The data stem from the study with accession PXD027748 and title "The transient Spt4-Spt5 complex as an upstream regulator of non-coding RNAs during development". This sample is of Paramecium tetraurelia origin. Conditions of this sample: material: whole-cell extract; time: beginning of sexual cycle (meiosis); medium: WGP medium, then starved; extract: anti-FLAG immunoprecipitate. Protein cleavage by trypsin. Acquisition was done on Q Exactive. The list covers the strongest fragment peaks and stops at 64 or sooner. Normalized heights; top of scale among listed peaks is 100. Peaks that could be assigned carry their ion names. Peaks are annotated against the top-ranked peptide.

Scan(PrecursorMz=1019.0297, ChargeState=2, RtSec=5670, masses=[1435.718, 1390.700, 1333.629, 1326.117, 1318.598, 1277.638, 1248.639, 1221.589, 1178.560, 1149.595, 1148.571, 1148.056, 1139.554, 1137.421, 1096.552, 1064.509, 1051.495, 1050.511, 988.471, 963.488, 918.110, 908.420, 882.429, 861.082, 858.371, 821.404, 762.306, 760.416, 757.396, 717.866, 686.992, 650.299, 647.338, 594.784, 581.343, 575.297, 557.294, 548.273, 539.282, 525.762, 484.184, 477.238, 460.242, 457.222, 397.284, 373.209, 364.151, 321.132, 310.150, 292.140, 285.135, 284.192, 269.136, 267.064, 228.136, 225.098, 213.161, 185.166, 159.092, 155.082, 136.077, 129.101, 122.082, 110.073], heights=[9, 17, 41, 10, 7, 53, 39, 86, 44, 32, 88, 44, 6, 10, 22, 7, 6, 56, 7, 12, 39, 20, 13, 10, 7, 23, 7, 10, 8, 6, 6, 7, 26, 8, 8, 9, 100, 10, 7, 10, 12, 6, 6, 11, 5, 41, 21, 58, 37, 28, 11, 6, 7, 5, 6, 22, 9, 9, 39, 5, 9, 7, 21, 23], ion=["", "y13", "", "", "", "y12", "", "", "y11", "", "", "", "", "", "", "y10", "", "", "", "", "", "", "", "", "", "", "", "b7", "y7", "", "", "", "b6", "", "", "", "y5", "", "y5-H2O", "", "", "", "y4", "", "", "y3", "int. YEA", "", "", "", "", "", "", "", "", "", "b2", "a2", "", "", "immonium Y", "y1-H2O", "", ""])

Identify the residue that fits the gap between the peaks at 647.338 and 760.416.
With a residue mass of 113.084, leucine or isoleucine (L/I) matches the gap of 113.078.

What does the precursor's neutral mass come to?
(m/z − 1.00728) × 2 = 2036.045 Da.

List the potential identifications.
* VLYEAALVNSGYSIPSPEK 0.99